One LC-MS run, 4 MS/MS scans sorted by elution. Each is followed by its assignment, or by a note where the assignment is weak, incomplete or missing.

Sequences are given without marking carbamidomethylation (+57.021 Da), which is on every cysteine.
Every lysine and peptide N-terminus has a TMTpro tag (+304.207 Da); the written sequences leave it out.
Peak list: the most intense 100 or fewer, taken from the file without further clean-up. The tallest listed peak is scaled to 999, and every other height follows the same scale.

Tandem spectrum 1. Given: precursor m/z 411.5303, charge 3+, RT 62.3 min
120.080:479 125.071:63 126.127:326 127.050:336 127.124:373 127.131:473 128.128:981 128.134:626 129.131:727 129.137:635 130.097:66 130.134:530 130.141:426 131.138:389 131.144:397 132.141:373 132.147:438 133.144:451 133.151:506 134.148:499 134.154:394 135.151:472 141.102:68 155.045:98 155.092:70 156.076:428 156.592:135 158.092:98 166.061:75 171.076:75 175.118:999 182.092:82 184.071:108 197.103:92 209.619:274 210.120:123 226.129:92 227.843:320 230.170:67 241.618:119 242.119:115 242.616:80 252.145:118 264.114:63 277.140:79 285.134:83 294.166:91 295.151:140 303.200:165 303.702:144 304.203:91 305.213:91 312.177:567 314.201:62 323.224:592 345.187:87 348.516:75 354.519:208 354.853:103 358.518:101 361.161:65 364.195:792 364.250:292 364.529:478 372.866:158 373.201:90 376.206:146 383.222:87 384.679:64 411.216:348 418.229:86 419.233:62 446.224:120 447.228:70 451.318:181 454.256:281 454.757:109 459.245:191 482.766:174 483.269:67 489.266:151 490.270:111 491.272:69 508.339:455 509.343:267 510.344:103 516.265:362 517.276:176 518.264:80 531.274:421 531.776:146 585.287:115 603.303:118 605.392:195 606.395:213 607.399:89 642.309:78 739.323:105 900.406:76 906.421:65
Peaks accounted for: 175.118: y(1) +R | 312.177: y(2) +H | 156.592: y(2)++ | 459.245: y(3) +F | 516.265: y(4) +G | 603.303: y(5) +S | 158.092: y(1)-NH3 | 294.166: y(2)-H2O | 295.151: y(2)-NH3 | 585.287: y(5)-H2O | 642.309: y(6)-H2O | 120.080: imm(F) | 305.213: intact tag | 126.127: tag reporter | 127.124: tag reporter | 127.131: tag reporter | 128.128: tag reporter | 128.134: tag reporter | 129.131: tag reporter | 129.137: tag reporter | 130.134: tag reporter | 130.141: tag reporter | 131.138: tag reporter | 131.144: tag reporter | 132.141: tag reporter | 132.147: tag reporter | 133.144: tag reporter | 133.151: tag reporter | 134.148: tag reporter | 134.154: tag reporter | 135.151: tag reporter
Matches:
* TS[Phospho]GSGFHR (low, 40%)
* T[Phospho]SGSGFHR (low, 40%)
* TSGS[Phospho]GFHR (very low, 20%)
Protein's organism: Homo sapiens

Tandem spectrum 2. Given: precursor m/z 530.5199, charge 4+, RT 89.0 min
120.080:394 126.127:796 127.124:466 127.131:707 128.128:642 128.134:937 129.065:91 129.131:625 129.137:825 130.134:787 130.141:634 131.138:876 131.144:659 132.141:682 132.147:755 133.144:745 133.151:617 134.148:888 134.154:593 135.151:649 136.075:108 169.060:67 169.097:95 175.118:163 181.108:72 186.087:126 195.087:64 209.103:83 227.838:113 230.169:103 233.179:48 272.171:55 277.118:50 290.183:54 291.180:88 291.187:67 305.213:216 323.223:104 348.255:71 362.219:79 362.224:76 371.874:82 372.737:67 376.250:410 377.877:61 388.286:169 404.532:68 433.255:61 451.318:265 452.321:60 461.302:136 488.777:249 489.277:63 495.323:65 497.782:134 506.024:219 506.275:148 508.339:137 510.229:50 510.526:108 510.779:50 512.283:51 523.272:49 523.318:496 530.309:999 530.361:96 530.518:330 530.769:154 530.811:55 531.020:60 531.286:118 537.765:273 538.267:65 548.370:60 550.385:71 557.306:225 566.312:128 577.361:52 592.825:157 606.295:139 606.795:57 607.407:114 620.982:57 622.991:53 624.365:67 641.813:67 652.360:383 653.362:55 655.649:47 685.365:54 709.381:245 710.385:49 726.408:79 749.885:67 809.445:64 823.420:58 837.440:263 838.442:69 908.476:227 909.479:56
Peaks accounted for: 451.318: y(1) +K | 508.339: y(2) +G | 537.765: y(7)++ | 606.295: y(8)++ +H | 404.532: y(8)+++ | 641.813: y(9)++ +A | 376.250: b(1) +A | 523.318: b(2) +F | 652.360: b(3) +E | 709.381: b(4) +G | 837.440: b(5) +Q | 908.476: b(6) +A | 523.272: b(7)++ +H | 577.361: y(3)-H3PO4 | 488.777: y(7)-H3PO4++ | 557.306: y(8)-H3PO4++ | 592.825: y(9)-H3PO4++ | 685.365: y(11)-H3PO4++ | 749.885: y(12)-H3PO4++ | 823.420: y(13)-H3PO4++ | 348.255: a(1) | 495.323: a(2) | 624.365: a(3) | 809.445: a(5) | 506.024: parent-H3PO4++++ | 530.518: parent++++ | 129.065: internal GA | 181.108: internal AH-CO | 186.087: internal GQ | 195.087: internal HG | 209.103: internal AH | 277.118: internal FE | 120.080: imm(F) | 305.213: intact tag | 126.127: tag reporter | 127.124: tag reporter | 127.131: tag reporter | 128.128: tag reporter | 128.134: tag reporter | 129.131: tag reporter | 129.137: tag reporter | 130.134: tag reporter | 130.141: tag reporter | 131.138: tag reporter | 131.144: tag reporter | 132.141: tag reporter | 132.147: tag reporter | 133.144: tag reporter | 133.151: tag reporter | 134.148: tag reporter | 134.154: tag reporter | 135.151: tag reporter | 452.321: y(1) iso1 | 489.277: y(7)-H3PO4++ iso1 | 506.275: parent-H3PO4++++ iso1 | 530.769: parent++++ iso1 | 531.020: parent++++ iso2 | 538.267: y(7)++ iso1 | 606.795: y(8)++ iso1 | 653.362: b(3) iso1 | 710.385: b(4) iso1 | 838.442: b(5) iso1 | 909.479: b(6) iso1
Matches:
* AFEGQAHGADRS[Phospho]GK (high, 99%)
Monoisotopic mass: 2118.0505 Da; Backbone bonds with an ion: 9 of 13; Residues the ladder does not order: G8-S12

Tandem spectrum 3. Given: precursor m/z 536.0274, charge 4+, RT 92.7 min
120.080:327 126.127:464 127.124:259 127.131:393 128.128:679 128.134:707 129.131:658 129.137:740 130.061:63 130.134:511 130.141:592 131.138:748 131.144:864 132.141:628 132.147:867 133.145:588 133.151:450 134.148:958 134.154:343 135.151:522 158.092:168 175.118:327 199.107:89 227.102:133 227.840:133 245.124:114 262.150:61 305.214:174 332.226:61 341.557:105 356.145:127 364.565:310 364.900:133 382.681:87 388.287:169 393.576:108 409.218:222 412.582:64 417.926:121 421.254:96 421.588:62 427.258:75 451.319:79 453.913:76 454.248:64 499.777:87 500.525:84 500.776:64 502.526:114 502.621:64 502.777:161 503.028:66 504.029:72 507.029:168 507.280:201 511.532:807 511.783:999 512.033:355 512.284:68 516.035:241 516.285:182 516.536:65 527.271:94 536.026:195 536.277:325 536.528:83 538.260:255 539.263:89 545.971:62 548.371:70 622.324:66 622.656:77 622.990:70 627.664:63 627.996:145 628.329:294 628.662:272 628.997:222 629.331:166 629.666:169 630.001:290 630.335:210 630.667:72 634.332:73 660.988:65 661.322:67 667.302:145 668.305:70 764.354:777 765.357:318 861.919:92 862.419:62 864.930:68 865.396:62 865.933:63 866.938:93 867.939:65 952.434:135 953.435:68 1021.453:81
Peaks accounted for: 175.118: y(1) +R | 262.150: y(2) +S | 409.218: y(3) +F | 538.260: y(4) +E | 667.302: y(5) +E | 764.354: y(6) +P | 382.681: y(6)++ | 865.396: y(7) +T | 952.434: y(8) +S | 341.557: b(3)+++ +RKE | 866.938: b(9)++ | 158.092: y(1)-NH3 | 245.124: y(2)-NH3 | 1021.453: y(9)-H3PO4 | 511.532: parent-H3PO4++++ | 536.026: parent++++ | 356.145: internal PEE | 120.080: imm(F) | 305.214: intact tag | 126.127: tag reporter | 127.124: tag reporter | 127.131: tag reporter | 128.128: tag reporter | 128.134: tag reporter | 129.131: tag reporter | 129.137: tag reporter | 130.134: tag reporter | 130.141: tag reporter | 131.138: tag reporter | 131.144: tag reporter | 132.141: tag reporter | 132.147: tag reporter | 133.145: tag reporter | 133.151: tag reporter | 134.148: tag reporter | 134.154: tag reporter | 135.151: tag reporter | 511.783: parent-H3PO4++++ iso1 | 512.033: parent-H3PO4++++ iso2 | 512.284: parent-H3PO4++++ iso3 | 536.277: parent++++ iso1 | 536.528: parent++++ iso2 | 539.263: y(4) iso1 | 668.305: y(5) iso1 | 765.357: y(6) iso1 | 953.435: y(8) iso1
Matches:
* RKES[Phospho]STPEEFSR (medium, 75%)
* RKESS[Phospho]TPEEFSR (very low, 10%)
* RKESST[Phospho]PEEFSR (very low, 10%)
Protein's organism: Homo sapiens

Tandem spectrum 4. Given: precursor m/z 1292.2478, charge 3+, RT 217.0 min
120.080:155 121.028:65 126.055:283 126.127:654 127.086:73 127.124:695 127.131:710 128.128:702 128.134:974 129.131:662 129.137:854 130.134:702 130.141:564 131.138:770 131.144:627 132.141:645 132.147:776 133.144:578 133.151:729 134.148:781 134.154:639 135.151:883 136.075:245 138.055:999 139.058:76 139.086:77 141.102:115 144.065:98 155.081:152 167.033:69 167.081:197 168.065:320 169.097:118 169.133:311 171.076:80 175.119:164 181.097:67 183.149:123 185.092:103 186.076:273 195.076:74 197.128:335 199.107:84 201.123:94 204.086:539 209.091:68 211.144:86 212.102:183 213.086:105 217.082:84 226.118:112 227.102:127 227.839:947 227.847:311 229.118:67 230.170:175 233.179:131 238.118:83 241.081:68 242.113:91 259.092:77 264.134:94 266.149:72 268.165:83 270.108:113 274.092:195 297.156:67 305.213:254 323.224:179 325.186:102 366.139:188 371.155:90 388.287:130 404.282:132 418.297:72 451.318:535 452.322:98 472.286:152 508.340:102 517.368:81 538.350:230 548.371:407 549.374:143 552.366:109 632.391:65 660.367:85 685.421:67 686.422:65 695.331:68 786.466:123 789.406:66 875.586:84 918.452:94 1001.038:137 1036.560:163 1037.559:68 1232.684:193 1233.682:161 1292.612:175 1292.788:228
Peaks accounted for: 451.318: y(1) +K | 538.350: y(2) +S | 685.421: y(3) +F | 786.466: y(4) +T | 1036.560: y(6) +SY | 1232.684: y(8) +PV | 404.282: b(1) +V | 517.368: b(2) +L | 632.391: b(3) +D | 120.080: imm(F) | 136.075: imm(Y) | 305.213: intact tag | 126.127: tag reporter | 127.124: tag reporter | 127.131: tag reporter | 128.128: tag reporter | 128.134: tag reporter | 129.131: tag reporter | 129.137: tag reporter | 130.134: tag reporter | 130.141: tag reporter | 131.138: tag reporter | 131.144: tag reporter | 132.141: tag reporter | 132.147: tag reporter | 133.144: tag reporter | 133.151: tag reporter | 134.148: tag reporter | 134.154: tag reporter | 135.151: tag reporter | 452.322: y(1) iso1 | 1037.559: y(6) iso1 | 1233.682: y(8) iso1
Matches:
* VLDDM[Oxidation]DDDDDLSTDGGSLY[Phospho]EAPVSYTFSK (very low, 30%)
* VLDDM[Oxidation]DDDDDLS[Phospho]TDGGSLYEAPVSYTFSK (very low, 25%)
* VLDDM[Oxidation]DDDDDLSTDGGS[Phospho]LYEAPVSYTFSK (very low, 20%)
* VLDDM[Oxidation]DDDDDLST[Phospho]DGGSLYEAPVSYTFSK (very low, 10%)
Protein's organism: Homo sapiens

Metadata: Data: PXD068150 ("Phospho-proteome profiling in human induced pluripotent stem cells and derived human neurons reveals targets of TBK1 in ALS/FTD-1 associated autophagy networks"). organism=Homo sapiens. Sample conditions: method: TMTpro 18-plex, Orbitrap HCD MS2. Peptides were produced with trypsin as the protease. Dissociation method: HCD.